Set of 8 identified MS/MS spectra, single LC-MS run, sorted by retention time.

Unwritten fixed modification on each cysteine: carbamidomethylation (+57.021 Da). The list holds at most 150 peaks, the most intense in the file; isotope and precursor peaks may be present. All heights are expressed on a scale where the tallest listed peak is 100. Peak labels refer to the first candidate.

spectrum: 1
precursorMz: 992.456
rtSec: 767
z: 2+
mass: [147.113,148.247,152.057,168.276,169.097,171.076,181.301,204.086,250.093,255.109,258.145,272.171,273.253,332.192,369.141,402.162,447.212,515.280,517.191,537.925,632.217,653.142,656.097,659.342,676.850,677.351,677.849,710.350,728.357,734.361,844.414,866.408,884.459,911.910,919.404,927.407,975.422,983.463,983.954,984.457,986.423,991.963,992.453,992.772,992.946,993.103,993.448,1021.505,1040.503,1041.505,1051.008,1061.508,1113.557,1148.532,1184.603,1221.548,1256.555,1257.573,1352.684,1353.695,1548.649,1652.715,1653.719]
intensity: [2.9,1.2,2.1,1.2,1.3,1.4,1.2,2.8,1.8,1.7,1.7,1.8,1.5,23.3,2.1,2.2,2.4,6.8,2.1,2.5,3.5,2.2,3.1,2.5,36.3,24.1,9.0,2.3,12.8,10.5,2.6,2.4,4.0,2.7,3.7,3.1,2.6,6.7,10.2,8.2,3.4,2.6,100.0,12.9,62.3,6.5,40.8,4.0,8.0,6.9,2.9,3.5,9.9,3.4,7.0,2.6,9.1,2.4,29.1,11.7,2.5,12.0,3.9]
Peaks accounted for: y1 = 147.11 | y4 = 332.19 | y8 = 728.36 | y9 = 884.46 | y11 = 1113.56 | y12 = 1184.60 | y14 = 1352.68 | y14++ = 676.85 | y15++ = 734.36 | b4 = 402.16 | b5 = 517.19 | b6 = 632.22 | b12 = 1256.56 | b16 = 1652.72 | b19++ = 919.40 | y3-NH3 = 258.15 | y8-H2O = 710.35 | y18-NH3++ = 911.91 | b3-H2O = 255.11 | parent++ = 992.45 | int PA = 169.10 | y14++ isotope = 677.35 | y14++ 2nd isotope = 677.85 | parent++ isotope = 992.95 | parent++ 2nd isotope = 993.45 | y14 isotope = 1353.70 | b16 isotope = 1653.72
Hits:
1. GSQEDDPAATQRPPSN(+0.98)GGAK (prob. 99%)
Order taken from the database: G1-E4, P7-A8, T10-Q11, P13-N16, G17-A19

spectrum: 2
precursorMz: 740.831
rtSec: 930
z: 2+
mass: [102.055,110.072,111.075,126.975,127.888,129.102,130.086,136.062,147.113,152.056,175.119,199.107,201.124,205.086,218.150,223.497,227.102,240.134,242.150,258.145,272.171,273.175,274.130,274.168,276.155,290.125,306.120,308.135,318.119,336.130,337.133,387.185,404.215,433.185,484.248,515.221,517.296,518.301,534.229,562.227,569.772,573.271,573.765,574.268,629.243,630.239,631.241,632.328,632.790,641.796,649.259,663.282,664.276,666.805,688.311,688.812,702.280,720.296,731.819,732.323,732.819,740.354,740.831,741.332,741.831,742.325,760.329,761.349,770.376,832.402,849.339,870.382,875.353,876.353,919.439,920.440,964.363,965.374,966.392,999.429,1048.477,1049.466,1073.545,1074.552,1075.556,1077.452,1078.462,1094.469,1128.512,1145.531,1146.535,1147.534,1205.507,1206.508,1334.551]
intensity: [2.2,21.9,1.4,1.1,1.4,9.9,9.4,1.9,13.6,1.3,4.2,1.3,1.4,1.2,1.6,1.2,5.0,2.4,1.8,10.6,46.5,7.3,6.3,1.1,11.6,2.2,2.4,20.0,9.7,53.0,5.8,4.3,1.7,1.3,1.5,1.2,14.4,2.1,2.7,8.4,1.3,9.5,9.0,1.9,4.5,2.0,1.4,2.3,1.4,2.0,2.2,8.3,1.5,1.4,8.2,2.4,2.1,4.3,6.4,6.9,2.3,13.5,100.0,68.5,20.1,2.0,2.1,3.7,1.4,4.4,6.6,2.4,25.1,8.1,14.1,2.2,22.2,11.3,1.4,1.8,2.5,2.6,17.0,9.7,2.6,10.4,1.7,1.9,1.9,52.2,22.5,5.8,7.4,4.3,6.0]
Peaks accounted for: y1 = 147.11 | y2 = 276.16 | y3 = 404.22 | y4 = 517.30 | y5 = 632.33 | y7 = 832.40 | y8 = 919.44 | y9 = 1048.48 | y10 = 1145.53 | y10++ = 573.27 | y11++ = 641.80 | b3 = 336.13 | b4 = 433.19 | b5 = 562.23 | b6 = 649.26 | b7 = 720.30 | b8 = 849.34 | b9 = 964.36 | b10 = 1077.45 | b11 = 1205.51 | b12 = 1334.55 | y1-H2O = 129.10 | y1-NH3 = 130.09 | y2-H2O = 258.15 | y3-NH3 = 387.19 | y10-NH3 = 1128.51 | y11-H2O++ = 632.79 | b3-H2O = 318.12 | b7-H2O = 702.28 | a3 = 308.14 | a5 = 534.23 | parent-H2O++ = 731.82 | parent-NH3++ = 732.32 | parent++ = 740.83 | int PE-CO = 199.11 | int PE = 227.10 | int LQ = 242.15 | int PESAED = 629.24 | E immonium = 102.06 | H immonium = 110.07 | H immonium isotope = 111.08 | b3 isotope = 337.13 | y4 isotope = 518.30 | parent-NH3++ isotope = 732.82 | parent++ isotope = 741.33 | parent++ 2nd isotope = 741.83 | y8 isotope = 920.44 | b9 isotope = 965.37 | b10 isotope = 1078.46 | y10 isotope = 1146.54 | y10 2nd isotope = 1147.53 | b11 isotope = 1206.51
Hits:
1. (-17.03)-QSHPESAEDLQEK (prob. 99%)
Order taken from the database: Q1-S2

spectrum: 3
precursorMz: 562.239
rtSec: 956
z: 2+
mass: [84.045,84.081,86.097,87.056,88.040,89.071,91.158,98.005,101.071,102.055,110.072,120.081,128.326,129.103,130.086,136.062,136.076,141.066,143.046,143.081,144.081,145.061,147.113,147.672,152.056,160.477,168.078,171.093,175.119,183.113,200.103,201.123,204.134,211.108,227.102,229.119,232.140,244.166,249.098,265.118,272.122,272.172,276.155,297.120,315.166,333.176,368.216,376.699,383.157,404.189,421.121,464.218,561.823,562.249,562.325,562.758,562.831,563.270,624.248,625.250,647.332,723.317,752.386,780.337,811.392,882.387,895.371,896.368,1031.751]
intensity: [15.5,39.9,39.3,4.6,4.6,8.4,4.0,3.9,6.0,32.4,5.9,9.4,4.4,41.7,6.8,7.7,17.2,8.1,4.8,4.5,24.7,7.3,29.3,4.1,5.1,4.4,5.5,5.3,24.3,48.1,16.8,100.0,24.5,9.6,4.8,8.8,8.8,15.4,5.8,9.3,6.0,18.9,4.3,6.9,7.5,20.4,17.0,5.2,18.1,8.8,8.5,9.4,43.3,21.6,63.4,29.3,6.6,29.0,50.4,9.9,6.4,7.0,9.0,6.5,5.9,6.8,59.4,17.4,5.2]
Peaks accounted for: y1 = 147.11 | y2 = 204.13 | y3 = 333.18 | y4 = 464.22 | y5 = 624.25 | y6 = 723.32 | y7 = 780.34 | y8 = 895.37 | b2 = 229.12 | y1-H2O = 129.10 | y1-NH3 = 130.09 | y3-H2O = 315.17 | b2-H2O = 211.11 | b4-H2O = 383.16 | a1 = 102.06 | a2 = 201.12 | int VN(+0.98)G = 272.12 | int CME = 421.12 | E-H2O immonium = 84.05 | K-NH3 immonium = 84.08 | y5 isotope = 625.25 | y8 isotope = 896.37
Hits:
1. EVN(+0.98)GVCMEGK (prob. 99%)
Order taken from the database: E1-V2

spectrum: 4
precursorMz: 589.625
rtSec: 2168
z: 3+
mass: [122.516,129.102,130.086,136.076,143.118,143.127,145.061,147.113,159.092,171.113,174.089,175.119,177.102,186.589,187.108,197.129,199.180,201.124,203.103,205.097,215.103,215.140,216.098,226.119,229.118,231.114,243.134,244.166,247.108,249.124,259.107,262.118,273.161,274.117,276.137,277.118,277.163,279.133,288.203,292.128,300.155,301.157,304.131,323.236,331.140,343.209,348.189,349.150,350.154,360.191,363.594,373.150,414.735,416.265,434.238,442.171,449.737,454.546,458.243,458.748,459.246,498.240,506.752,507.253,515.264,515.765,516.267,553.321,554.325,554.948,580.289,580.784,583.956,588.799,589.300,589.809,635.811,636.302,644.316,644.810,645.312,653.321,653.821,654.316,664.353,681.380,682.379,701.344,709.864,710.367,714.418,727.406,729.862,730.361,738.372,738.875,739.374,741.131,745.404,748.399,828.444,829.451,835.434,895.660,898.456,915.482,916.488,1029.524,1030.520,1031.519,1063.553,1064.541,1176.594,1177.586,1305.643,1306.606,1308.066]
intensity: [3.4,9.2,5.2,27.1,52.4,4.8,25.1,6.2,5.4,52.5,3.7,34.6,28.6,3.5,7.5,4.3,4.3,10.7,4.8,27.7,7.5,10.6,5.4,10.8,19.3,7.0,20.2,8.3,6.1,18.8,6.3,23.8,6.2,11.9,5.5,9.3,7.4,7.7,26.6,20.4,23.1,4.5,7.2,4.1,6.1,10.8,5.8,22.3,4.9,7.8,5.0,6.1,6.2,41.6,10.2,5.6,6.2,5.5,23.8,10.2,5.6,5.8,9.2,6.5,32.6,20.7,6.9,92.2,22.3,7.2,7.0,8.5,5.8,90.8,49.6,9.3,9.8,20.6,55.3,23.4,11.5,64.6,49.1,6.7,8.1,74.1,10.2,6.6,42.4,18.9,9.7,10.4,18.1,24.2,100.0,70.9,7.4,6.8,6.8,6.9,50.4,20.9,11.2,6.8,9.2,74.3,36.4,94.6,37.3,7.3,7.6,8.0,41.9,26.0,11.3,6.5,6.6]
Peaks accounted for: y1 = 175.12 | y2 = 288.20 | y3 = 416.27 | y4 = 553.32 | y4++ = 277.16 | y5 = 681.38 | y6 = 828.44 | y7 = 915.48 | y7++ = 458.24 | y8 = 1029.52 | y8++ = 515.26 | y9 = 1176.59 | y10 = 1305.64 | y10++ = 653.32 | y11++ = 709.86 | y12++ = 738.37 | b2 = 145.06 | b3 = 292.13 | b4 = 349.15 | y5-NH3 = 664.35 | y7-NH3 = 898.46 | y8-NH3++ = 506.75 | y9-NH3++ = 580.29 | y10-H2O++ = 644.32 | y11-NH3++ = 701.34 | y12-NH3++ = 729.86 | b3-H2O = 274.12 | b4-H2O = 331.14 | parent-NH3+++ = 583.96 | int GL-CO = 143.12 | int GL = 171.11 | int GF-CO = 177.10 | int GF = 205.10 | int LE-CO = 215.14 | int LE = 243.13 | int EF-CO = 249.12 | int EF-H2O = 259.11 | int FN = 262.12 | int FQ = 276.14 | int EF = 277.12 | int GLE = 300.16 | int GLE isotope = 301.16 | b4 isotope = 350.15 | y7++ isotope = 458.75 | y7++ 2nd isotope = 459.25 | y8-NH3++ isotope = 507.25 | y8++ isotope = 515.77 | y8++ 2nd isotope = 516.27 | y4 isotope = 554.33 | y10++ isotope = 653.82 | y5 isotope = 682.38 | y11++ isotope = 710.37 | y12-NH3++ isotope = 730.36 | y12++ isotope = 738.88 | y12++ 2nd isotope = 739.37 | y6 isotope = 829.45 | y7 isotope = 916.49 | y8 isotope = 1030.52 | y8 2nd isotope = 1031.52
Hits:
1. SGFGLEFNSFQHQLR (prob. 99%)
Order taken from the database: S1-G2

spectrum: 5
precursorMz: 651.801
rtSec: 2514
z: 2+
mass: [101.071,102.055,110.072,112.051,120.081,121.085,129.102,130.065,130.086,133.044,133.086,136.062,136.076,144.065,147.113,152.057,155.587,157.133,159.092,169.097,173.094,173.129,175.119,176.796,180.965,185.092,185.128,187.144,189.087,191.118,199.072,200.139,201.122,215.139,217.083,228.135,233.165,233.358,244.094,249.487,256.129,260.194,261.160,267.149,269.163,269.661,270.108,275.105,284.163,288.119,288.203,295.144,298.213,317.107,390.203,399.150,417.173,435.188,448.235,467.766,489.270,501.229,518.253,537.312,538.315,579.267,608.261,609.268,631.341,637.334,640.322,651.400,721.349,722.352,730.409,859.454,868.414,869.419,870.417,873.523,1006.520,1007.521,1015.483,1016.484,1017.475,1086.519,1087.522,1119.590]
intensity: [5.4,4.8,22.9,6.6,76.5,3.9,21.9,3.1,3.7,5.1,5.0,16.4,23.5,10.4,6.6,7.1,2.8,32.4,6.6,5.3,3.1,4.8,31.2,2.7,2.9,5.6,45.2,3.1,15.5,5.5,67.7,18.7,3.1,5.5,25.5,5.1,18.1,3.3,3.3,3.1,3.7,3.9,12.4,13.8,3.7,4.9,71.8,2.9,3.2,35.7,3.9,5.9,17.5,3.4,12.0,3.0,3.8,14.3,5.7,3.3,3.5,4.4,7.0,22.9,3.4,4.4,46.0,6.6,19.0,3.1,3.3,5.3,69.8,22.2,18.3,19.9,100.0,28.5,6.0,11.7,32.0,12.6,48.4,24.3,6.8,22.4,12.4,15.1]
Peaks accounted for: y1 = 175.12 | y2 = 288.20 | y3 = 448.24 | y4 = 608.26 | y5 = 721.35 | y6 = 868.41 | y7 = 1015.48 | y8 = 1086.52 | b2 = 217.08 | b3 = 288.12 | b4 = 435.19 | b2-H2O = 199.07 | b3-H2O = 270.11 | b4-H2O = 417.17 | a2 = 189.09 | int TA = 173.09 | int FL-CO = 233.17 | int FL = 261.16 | int FF-CO = 267.15 | int FF = 295.14 | F immonium = 120.08 | C(cam) immonium = 133.04 | F immonium isotope = 121.09 | y4 isotope = 609.27 | y5 isotope = 722.35 | y6 isotope = 869.42 | y6 2nd isotope = 870.42 | y7 isotope = 1016.48 | y8 isotope = 1087.52
Hits:
1. DTAFFLCCLR (prob. 99%)
Order taken from the database: D1-T2

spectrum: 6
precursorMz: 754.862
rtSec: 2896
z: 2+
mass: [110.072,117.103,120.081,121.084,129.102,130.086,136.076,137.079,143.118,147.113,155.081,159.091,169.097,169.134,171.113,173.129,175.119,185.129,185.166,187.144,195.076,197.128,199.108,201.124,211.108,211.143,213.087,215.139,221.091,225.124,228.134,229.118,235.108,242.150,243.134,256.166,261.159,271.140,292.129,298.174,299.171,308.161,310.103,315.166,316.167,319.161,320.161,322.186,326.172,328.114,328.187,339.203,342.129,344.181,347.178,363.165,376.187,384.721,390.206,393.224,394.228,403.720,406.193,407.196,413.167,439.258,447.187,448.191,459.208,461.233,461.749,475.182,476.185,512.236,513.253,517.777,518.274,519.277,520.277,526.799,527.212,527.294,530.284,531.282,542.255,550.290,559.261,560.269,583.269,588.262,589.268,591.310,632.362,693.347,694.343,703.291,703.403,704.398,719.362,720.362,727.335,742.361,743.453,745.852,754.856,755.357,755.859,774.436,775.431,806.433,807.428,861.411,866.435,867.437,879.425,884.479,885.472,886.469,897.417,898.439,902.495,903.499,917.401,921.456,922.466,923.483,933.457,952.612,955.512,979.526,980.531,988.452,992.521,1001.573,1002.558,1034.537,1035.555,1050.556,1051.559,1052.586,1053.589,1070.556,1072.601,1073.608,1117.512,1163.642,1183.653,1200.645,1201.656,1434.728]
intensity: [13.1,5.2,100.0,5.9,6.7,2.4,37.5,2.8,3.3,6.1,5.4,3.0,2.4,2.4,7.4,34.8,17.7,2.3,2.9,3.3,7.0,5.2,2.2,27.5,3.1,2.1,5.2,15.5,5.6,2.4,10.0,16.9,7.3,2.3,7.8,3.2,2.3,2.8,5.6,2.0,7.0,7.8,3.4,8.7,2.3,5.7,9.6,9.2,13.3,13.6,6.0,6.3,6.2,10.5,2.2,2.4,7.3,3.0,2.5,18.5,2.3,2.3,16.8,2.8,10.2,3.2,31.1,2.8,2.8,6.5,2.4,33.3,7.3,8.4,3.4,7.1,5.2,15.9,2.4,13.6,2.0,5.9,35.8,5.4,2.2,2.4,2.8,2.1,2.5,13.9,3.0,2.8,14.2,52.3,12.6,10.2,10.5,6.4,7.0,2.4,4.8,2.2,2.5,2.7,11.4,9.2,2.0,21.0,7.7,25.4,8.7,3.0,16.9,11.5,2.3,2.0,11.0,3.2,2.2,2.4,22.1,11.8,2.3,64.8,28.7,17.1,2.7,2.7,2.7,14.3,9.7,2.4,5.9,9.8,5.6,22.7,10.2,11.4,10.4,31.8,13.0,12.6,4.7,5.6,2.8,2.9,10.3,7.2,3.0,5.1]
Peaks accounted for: y1 = 175.12 | y2 = 322.19 | y3 = 393.22 | y4 = 530.28 | y5 = 693.35 | y6 = 806.43 | y6++ = 403.72 | y7 = 921.46 | y7++ = 461.23 | y8 = 1034.54 | y8++ = 517.78 | y9++ = 591.31 | b2 = 213.09 | b3 = 328.11 | b4 = 475.18 | b5 = 588.26 | b6 = 703.29 | y4-NH3 = 513.25 | b2-H2O = 195.08 | b3-H2O = 310.10 | a4 = 447.19 | a5 = 560.27 | parent-H2O++ = 745.85 | parent++ = 754.86 | int LD-CO = 201.12 | int LD = 229.12 | int FL = 261.16 | int DFL = 376.19 | H immonium = 110.07 | F immonium = 120.08 | Y immonium = 136.08 | F immonium isotope = 121.08 | Y immonium isotope = 137.08 | y3 isotope = 394.23 | a4 isotope = 448.19 | b4 isotope = 476.19 | y8++ isotope = 518.27 | y4 isotope = 531.28 | b5 isotope = 589.27 | parent++ isotope = 755.36 | parent++ 2nd isotope = 755.86 | y7 isotope = 922.47
Hits:
1. (-17.03)-QTDFLDIYHAFR (prob. 99%)
Order taken from the database: Q1-T2

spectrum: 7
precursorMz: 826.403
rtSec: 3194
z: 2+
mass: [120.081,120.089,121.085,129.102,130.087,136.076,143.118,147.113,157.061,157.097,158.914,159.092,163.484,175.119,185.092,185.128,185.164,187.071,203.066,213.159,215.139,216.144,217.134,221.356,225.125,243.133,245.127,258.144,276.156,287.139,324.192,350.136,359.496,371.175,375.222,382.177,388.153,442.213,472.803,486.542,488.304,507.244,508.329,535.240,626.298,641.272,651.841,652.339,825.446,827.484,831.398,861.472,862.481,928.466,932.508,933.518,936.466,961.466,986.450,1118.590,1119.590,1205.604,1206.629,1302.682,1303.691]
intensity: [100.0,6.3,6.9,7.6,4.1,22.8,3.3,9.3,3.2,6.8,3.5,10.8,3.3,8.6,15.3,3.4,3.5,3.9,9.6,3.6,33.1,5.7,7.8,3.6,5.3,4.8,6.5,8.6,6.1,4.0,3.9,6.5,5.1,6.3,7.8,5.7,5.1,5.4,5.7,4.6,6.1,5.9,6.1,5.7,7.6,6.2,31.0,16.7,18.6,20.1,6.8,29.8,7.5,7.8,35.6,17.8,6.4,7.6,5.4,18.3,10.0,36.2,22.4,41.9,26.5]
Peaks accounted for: y1 = 147.11 | y2 = 276.16 | y3 = 375.22 | y4 = 488.30 | y7 = 861.47 | y8 = 932.51 | y9 = 1118.59 | y10 = 1205.60 | y11 = 1302.68 | y11++ = 651.84 | b2 = 203.07 | b3 = 350.14 | y1-H2O = 129.10 | y1-NH3 = 130.09 | y2-H2O = 258.14 | int PS-CO = 157.10 | int PS = 185.09 | int LV-CO = 185.16 | int LV = 213.16 | int EL-CO = 215.14 | int FP-CO = 217.13 | int EL-H2O = 225.13 | int EL = 243.13 | int FP = 245.13 | F immonium = 120.08 | W immonium = 159.09 | F immonium isotope = 121.09 | int EL-CO isotope = 216.14 | y11++ isotope = 652.34 | y7 isotope = 862.48 | y8 isotope = 933.52 | y9 isotope = 1119.59 | y11 isotope = 1303.69
Hits:
1. SDFPSWAMELLVEK (prob. 99%)
Order taken from the database: S1-D2, M8-L10

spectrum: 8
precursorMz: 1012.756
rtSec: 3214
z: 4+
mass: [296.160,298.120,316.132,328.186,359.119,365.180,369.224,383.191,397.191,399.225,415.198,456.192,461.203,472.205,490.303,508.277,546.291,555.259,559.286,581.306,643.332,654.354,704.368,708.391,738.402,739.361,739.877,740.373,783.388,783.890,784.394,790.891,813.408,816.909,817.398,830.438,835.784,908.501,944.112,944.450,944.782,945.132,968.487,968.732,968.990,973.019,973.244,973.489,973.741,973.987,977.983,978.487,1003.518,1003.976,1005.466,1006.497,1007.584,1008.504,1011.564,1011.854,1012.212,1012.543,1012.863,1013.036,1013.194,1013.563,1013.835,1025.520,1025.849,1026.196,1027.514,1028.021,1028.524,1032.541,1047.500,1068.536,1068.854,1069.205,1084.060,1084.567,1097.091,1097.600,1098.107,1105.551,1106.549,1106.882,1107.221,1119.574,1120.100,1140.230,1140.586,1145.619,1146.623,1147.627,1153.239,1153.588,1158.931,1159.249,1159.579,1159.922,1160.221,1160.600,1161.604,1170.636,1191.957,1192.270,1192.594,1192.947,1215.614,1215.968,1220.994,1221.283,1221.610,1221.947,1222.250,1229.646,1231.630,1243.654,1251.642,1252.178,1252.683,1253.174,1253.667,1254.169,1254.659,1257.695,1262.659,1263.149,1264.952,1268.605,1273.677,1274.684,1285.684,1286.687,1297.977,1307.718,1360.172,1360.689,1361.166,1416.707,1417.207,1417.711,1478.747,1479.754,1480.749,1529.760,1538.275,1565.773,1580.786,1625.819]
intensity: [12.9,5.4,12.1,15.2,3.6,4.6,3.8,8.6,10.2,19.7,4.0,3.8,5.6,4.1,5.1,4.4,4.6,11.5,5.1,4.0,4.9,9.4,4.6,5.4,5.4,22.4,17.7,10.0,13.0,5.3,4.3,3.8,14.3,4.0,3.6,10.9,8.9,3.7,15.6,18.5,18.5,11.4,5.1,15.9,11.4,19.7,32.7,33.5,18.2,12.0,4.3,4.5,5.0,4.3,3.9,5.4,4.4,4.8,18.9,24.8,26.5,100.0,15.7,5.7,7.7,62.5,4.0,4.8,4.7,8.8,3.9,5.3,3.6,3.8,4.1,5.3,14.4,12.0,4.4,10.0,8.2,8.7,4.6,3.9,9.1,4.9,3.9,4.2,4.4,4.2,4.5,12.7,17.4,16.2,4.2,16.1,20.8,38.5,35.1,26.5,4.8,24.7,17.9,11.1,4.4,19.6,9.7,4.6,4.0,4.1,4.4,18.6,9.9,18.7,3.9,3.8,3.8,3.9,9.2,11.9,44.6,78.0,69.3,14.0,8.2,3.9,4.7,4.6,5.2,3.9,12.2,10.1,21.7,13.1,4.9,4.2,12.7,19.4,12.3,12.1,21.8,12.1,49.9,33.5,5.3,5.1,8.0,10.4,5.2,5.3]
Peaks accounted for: y4 = 508.28 | y6 = 708.39 | y8 = 908.50 | y9 = 1007.58 | y10 = 1170.64 | y11 = 1307.72 | y11++ = 654.35 | y14 = 1580.79 | y14++ = 790.89 | y18++ = 977.98 | y19++ = 1027.51 | y20++ = 1084.06 | y21++ = 1119.57 | y23+++ = 830.44 | y25++ = 1360.17 | y26++ = 1416.71 | y28+++ = 1025.52 | y29+++ = 1068.54 | y32+++ = 1158.93 | y33+++ = 1191.96 | b12 = 1215.61 | y18-H2O++ = 968.99 | b5-H2O = 456.19 | b6-H2O = 555.26 | y18++ isotope = 978.49 | y28+++ isotope = 1025.85 | y19++ isotope = 1028.02 | y19++ 2nd isotope = 1028.52 | y20++ isotope = 1084.57 | y26++ isotope = 1417.21 | y26++ 2nd isotope = 1417.71
Hits:
1. GTPMSVGTLEEIIDDNHAIVSTSVGSEHYVSILSFVDK via the M+1 peak (prob. 90%)
Order taken from the database: G1-S5, G7-L9, E11-I12, N16-H17, S21-V24, G25-E27, S31-I32, L33-S34, F35-K38
Probable second peptide in the scan: DVLAFPSSGFTDLAEIVSR [z=2] - b3 = 328.19 | b4 = 399.23 | b5 = 546.29 | y14 = 1478.75 | y15 = 1625.82

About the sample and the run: Source species: Homo sapiens. Sample details: run type: fraction series; strain: Hep3B; material: cells; health: hepatocellular carcinoma; method: Q Exactive, data-dependent LC-MS/MS; fraction: fraction 13. The spectra were recorded with HCD fragmentation.